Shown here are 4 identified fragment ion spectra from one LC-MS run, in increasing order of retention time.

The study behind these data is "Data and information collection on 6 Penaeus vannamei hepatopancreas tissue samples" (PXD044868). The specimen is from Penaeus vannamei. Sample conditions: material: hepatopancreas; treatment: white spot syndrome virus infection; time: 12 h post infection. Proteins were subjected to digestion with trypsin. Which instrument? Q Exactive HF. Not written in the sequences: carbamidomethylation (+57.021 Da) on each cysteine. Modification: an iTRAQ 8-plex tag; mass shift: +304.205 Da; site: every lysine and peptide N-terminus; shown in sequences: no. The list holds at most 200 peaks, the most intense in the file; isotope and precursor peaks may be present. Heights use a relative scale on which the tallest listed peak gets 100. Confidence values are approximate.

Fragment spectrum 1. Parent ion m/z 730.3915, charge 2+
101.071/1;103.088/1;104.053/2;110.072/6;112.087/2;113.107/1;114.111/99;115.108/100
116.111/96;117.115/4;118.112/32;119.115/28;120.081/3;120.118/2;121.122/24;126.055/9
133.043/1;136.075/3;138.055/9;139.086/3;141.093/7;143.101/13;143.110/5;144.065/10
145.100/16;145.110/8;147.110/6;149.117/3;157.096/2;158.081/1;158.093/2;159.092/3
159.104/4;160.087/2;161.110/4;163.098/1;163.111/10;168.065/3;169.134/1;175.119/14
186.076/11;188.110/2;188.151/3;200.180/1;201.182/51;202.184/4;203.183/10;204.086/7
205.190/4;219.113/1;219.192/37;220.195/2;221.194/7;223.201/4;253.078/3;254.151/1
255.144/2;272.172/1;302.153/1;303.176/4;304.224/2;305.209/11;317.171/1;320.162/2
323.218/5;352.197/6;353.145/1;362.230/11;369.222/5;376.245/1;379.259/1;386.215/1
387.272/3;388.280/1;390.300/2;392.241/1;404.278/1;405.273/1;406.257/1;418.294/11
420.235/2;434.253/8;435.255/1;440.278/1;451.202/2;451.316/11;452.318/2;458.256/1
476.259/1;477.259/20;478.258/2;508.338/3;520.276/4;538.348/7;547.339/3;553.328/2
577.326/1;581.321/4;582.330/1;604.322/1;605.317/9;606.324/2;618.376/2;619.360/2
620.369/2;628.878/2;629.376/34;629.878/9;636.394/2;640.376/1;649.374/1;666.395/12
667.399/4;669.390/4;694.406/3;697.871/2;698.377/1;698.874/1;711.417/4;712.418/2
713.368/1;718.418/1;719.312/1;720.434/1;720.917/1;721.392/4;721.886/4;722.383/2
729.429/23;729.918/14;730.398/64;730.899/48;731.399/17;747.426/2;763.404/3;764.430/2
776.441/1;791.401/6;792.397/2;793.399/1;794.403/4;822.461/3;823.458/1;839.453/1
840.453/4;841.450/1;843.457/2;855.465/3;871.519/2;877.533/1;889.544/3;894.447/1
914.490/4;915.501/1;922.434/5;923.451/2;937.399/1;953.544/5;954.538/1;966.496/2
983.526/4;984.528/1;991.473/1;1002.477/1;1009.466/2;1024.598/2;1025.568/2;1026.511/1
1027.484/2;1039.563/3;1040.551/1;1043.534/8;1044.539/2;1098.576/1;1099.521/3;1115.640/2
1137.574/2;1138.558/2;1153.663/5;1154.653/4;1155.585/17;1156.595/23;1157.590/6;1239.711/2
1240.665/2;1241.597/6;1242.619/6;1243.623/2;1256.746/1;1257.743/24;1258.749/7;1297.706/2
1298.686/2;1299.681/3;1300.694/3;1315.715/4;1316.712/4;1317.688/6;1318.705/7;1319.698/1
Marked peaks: {"101.07": "immonium Q", "104.05": "immonium M", "113.11": "tag reporter", "114.11": "tag reporter", "115.11": "tag reporter", "116.11": "tag reporter", "117.12": "tag reporter", "118.11": "tag reporter", "119.12": "tag reporter", "120.12": "tag reporter", "121.12": "tag reporter", "159.09": "immonium W", "305.21": "tag ion", "362.23": "b(1)", "451.32": "y(1)", "452.32": "y(1) isotope", "477.26": "b(2)", "478.26": "b(2) isotope", "538.35": "y(2)", "577.33": "a(3)", "605.32": "b(3)", "606.32": "b(3) isotope", "669.39": "y(3)", "721.39": "parent-H2O++", "763.40": "a(4)", "791.40": "b(4)", "855.47": "y(4)", "922.43": "b(5)", "966.50": "y(5)-NH3", "983.53": "y(5)", "984.53": "y(5) isotope", "1009.47": "b(6)"}
Shortlist:
1. GDQWMSK	0.90
Precursor error: -4.5 ppm
Backbone bonds with an ion: 6 of 6
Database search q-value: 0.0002
Organism: Penaeus vannamei
Precursor neutral mass: 1458.768 Da

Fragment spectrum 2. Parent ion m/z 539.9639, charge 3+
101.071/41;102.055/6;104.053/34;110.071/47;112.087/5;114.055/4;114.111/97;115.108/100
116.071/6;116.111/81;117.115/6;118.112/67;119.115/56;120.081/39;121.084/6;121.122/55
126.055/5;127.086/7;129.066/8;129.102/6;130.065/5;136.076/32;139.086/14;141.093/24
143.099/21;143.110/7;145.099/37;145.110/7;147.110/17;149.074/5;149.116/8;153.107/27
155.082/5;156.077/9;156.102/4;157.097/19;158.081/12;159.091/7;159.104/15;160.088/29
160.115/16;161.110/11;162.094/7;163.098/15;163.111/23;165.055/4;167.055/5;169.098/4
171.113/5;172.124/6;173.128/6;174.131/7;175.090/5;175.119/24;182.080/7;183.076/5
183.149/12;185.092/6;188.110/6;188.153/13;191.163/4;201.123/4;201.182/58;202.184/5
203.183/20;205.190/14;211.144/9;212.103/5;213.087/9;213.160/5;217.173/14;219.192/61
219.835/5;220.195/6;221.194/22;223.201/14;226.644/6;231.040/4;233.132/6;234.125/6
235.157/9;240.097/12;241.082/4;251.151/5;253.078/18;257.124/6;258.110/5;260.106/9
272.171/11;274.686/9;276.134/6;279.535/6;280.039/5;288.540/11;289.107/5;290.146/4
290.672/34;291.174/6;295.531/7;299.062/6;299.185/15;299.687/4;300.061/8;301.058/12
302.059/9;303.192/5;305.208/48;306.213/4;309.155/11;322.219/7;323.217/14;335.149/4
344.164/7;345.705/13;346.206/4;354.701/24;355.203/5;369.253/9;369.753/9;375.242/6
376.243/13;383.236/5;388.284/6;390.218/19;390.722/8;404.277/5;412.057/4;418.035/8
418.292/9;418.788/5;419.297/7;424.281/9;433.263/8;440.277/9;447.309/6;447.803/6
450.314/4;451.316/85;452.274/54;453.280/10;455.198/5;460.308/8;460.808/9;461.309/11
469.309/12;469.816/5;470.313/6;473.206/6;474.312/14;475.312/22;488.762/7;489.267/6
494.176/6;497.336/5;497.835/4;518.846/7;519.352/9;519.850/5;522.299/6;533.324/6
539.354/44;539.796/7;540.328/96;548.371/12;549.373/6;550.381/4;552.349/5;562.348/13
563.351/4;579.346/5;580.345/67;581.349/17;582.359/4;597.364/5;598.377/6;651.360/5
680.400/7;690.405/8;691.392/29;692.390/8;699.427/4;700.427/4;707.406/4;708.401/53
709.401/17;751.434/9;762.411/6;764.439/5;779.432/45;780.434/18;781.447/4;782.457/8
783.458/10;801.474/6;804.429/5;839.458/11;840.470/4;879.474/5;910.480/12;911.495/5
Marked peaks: {"101.07": "immonium Q", "102.06": "immonium E", "104.05": "immonium M", "114.11": "tag reporter", "115.11": "tag reporter", "116.11": "tag reporter", "117.12": "tag reporter", "118.11": "tag reporter", "119.12": "tag reporter", "121.12": "tag reporter", "345.71": "y(3)-H2O++", "346.21": "y(3)-H2O++ isotope", "424.28": "a(1)", "451.32": "y(1)", "452.27": "b(1)", "453.28": "b(1) isotope", "552.35": "a(2)", "562.35": "y(2)-H2O", "563.35": "y(2)-H2O isotope", "580.35": "b(2)", "581.35": "b(2) isotope", "680.40": "a(3)", "690.41": "y(3)-H2O", "691.39": "y(3)-NH3", "692.39": "y(3)-NH3 isotope", "708.40": "b(3)", "709.40": "b(3) isotope", "751.43": "a(4)", "762.41": "b(4)-NH3", "779.43": "b(4)", "780.43": "b(4) isotope", "839.46": "y(4)", "910.48": "b(5)"}
Shortlist:
1. FQQAMQEK	0.99
Precursor error: -6.6 ppm
Backbone bonds with an ion: 6 of 7
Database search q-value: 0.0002
Organism: Penaeus vannamei
Precursor neutral mass: 1616.870 Da

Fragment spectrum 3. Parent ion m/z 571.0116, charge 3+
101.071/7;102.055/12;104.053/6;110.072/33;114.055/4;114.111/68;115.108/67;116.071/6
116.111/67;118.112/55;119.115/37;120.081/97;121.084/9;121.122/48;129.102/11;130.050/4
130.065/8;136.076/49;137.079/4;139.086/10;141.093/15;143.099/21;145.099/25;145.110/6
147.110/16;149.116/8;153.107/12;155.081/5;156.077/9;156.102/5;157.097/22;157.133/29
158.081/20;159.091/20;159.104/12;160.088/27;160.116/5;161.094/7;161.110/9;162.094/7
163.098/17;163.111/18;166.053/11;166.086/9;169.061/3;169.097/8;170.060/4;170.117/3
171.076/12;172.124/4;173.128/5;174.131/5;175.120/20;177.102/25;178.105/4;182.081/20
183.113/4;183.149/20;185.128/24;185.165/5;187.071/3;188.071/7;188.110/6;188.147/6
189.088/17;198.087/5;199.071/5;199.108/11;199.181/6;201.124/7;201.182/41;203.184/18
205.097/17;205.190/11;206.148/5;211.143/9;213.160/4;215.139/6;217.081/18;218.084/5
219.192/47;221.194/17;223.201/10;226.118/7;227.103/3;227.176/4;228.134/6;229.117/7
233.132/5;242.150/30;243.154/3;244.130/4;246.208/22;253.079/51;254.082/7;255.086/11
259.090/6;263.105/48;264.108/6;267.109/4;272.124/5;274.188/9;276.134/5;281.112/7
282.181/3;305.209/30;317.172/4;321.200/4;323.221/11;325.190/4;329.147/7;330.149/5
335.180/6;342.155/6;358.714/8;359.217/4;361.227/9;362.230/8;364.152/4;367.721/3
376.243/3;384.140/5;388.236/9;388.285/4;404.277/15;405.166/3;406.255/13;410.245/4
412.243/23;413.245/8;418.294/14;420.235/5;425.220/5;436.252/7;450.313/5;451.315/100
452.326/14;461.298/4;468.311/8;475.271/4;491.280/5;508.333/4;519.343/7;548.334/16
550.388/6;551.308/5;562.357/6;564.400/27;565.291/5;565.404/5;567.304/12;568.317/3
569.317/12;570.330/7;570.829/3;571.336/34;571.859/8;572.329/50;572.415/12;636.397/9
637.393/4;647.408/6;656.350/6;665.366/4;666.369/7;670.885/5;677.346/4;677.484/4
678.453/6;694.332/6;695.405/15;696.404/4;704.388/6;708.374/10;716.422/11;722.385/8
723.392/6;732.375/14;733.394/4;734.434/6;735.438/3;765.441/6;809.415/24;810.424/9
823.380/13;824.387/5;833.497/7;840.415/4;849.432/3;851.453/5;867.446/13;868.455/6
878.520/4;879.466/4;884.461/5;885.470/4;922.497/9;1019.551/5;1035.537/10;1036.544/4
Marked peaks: {"101.07": "immonium Q", "102.06": "immonium E", "114.11": "tag reporter", "115.11": "tag reporter", "116.11": "tag reporter", "118.11": "tag reporter", "119.12": "tag reporter", "121.12": "tag reporter", "305.21": "tag ion", "406.26": "b(1)", "451.32": "y(1)", "519.34": "b(2)", "562.36": "y(2)-NH3", "636.40": "y(3)", "647.41": "b(3)", "716.42": "b(4)-H2O", "734.43": "b(4)", "735.44": "b(4) isotope", "765.44": "y(4)", "833.50": "b(5)", "878.52": "y(5)"}
Shortlist:
1. TIQSVLEGQK	0.90
Precursor error: -0.4 ppm
Backbone bonds with an ion: 8 of 9
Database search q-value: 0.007
Organism: Penaeus vannamei
Precursor neutral mass: 1710.013 Da
Probable co-eluting peptide: FDVGSGPAIIK, charge 3, m/z 571.34; its peaks: y(2) 564.40, b(2) 567.30, b(3) 666.37, y(3) 677.48, b(4) 723.39, b(5) 810.42, b(6) 867.45, b(8) 1035.54

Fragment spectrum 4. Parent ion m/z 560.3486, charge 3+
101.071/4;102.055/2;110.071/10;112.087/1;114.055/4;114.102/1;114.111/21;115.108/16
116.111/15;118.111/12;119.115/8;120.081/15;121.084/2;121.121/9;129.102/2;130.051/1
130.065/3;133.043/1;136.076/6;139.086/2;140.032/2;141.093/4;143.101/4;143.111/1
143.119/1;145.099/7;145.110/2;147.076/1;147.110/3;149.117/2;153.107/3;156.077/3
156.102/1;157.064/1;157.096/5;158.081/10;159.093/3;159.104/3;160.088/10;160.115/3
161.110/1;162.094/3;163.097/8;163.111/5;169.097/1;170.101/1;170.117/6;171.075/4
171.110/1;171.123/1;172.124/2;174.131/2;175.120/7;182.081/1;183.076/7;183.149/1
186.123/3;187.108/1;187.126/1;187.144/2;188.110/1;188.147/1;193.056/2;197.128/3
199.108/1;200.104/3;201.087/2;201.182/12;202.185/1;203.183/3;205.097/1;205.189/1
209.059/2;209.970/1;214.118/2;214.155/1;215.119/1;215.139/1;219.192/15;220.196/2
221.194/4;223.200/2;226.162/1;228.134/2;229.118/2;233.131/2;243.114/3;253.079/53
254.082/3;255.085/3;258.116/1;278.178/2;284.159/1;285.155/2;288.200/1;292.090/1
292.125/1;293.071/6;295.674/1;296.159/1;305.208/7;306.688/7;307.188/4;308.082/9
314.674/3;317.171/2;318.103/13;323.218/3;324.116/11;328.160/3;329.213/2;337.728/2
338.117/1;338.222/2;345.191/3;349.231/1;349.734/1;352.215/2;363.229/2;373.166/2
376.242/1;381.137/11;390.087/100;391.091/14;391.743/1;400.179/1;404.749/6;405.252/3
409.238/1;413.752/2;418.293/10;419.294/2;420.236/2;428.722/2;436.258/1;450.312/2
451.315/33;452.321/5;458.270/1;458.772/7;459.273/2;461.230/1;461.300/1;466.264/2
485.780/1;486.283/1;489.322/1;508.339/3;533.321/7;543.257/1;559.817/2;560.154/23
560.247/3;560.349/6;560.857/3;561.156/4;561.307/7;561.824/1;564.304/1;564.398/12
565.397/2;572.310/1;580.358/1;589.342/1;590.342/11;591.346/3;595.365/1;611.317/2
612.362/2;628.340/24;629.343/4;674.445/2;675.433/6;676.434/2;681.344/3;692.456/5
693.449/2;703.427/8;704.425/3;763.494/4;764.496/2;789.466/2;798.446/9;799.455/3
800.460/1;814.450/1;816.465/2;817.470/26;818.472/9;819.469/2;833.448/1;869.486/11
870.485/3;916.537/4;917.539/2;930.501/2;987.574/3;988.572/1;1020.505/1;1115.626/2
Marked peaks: {"101.07": "immonium Q", "114.10": "tag reporter", "114.11": "tag reporter", "115.11": "tag reporter", "116.11": "tag reporter", "118.11": "tag reporter", "119.12": "tag reporter", "121.12": "tag reporter", "226.16": "y(1)++", "285.16": "internal GLN", "338.22": "y(3)-NH3++", "400.18": "internal DGLN", "418.29": "b(1)", "419.29": "b(1) isotope", "451.32": "y(1)", "452.32": "y(1) isotope", "533.32": "b(2)", "560.35": "parent+++", "564.40": "y(2)", "565.40": "y(2) isotope", "590.34": "b(3)", "591.35": "b(3) isotope", "674.45": "y(3)-H2O", "675.43": "y(3)-NH3", "676.43": "y(3)-NH3 isotope", "692.46": "y(3)", "703.43": "b(4)", "704.43": "b(4) isotope", "763.49": "y(4)", "764.50": "y(4) isotope", "817.47": "b(5)", "818.47": "b(5) isotope", "819.47": "b(5) 2nd isotope", "916.54": "b(6)", "917.54": "b(6) isotope", "987.57": "b(7)", "988.57": "b(7) isotope", "1115.63": "b(8)"}
Shortlist:
1. LDGLNVAQIK	0.99
Precursor error: +0.1 ppm
Backbone bonds with an ion: 9 of 9
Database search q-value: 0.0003
Precursor neutral mass: 1678.024 Da